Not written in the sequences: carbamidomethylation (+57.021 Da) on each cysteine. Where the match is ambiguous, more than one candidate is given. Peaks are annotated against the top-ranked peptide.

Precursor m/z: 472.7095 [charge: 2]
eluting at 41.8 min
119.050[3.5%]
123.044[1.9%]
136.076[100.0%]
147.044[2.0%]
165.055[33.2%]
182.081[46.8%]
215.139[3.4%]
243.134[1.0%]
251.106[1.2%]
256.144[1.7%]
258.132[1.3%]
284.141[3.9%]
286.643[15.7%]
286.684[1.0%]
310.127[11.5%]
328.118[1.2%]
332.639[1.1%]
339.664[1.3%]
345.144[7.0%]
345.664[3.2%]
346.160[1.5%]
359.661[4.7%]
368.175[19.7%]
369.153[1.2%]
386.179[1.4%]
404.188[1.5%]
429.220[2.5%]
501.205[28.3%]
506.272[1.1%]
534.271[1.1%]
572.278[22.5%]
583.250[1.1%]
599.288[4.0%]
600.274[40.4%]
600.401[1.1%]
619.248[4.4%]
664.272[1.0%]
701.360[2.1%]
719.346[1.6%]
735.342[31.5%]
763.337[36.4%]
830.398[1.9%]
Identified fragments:
182.08 y1
345.14 y2
386.18 b4
501.21 b5
251.11 b5(2+)
600.27 b6
763.34 b7
369.15 b4-17
583.25 b6-17
572.28 a6
735.34 a7
534.27 int. RDVY
136.08 immonium Y
Proposed sequence: GGDRDVYY
Posterior probability: 0.95
PTMs: none | Explained intensity: 70% | Protein: Uncharacterized protein (RvY_12594-1, A0A1D1VK14) | Protein's organism: Ramazzottius varieornatus | Neutral mass: 943.404 Da | Specificity: one end was not made by the enzyme | Stretches of unproven order: G1-R4

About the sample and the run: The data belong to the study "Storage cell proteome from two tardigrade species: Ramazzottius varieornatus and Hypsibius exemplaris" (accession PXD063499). Species in the dataset: Ramazzottius varieornatus and Hypsibius exemplaris. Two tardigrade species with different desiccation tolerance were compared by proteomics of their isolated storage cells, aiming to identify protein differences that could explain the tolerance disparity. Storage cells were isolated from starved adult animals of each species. Experimental condition: material: storage cells; treatment: starved 48 h. Proteolytic enzyme: trypsin. The instrument was Orbitrap Exploris 480, and the fragmentation method was HCD.